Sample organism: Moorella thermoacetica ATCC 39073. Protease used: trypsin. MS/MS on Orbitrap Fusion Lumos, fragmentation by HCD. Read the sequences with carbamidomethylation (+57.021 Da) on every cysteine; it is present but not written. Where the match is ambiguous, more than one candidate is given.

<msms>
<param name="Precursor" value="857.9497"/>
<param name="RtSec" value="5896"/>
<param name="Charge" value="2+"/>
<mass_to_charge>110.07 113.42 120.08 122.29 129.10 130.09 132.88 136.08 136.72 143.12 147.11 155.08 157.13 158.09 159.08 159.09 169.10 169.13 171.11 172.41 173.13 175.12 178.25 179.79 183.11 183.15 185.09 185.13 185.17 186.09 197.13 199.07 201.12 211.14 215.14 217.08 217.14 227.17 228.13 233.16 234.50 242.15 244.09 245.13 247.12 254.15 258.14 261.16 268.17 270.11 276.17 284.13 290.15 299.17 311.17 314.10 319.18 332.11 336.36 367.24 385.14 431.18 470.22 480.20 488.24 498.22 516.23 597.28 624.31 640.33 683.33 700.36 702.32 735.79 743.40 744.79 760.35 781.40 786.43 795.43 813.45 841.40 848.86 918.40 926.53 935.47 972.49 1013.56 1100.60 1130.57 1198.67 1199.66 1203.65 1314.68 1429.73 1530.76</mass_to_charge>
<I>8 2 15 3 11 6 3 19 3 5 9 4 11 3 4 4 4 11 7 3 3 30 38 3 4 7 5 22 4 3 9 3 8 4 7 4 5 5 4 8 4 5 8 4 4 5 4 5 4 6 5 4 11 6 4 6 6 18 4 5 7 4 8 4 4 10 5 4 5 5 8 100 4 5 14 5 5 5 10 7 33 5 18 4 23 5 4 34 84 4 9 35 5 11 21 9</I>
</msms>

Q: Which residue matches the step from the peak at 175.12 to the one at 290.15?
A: Subtraction gives 115.03, which matches the residue mass of aspartate (D) (115.03).

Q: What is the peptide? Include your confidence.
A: LATDDVSSLLPALEDR
Confidence: very high, 99%
Could also be: none in contention

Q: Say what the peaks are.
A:
ion	m/z
y1	175.12
y2	290.15
y6	700.36
y7	813.45
y8	926.53
y9	1013.56
y10	1100.60
y11	1199.66
y14	1530.76
b2	185.13
b5	516.23
b7	702.32
y1-NH3	158.09
y6-NH3	683.33
b3-H2O	268.17
b5-H2O	498.22
b6-H2O	597.28
a2	157.13
int PA	169.10
int SL-CO	173.13
int SL-H2O	183.11
int LP-CO	183.15
int TD-H2O	199.07
int SL	201.12
int LP	211.14
int TD	217.08
int LL	227.17
int TDD-H2O	314.10
int TDD	332.11

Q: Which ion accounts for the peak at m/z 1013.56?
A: m/z 1013.56 is assigned as y9, that is, the last 9 residues (SLLPALEDR), charge 1+.

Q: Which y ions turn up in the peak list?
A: y1, y2, y6, y7, y8, y9, y10, y11 and y14.

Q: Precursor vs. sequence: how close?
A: The theoretical m/z is 857.9465, which gives an error of +3.7 ppm.

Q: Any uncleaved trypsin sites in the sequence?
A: The peptide contains none.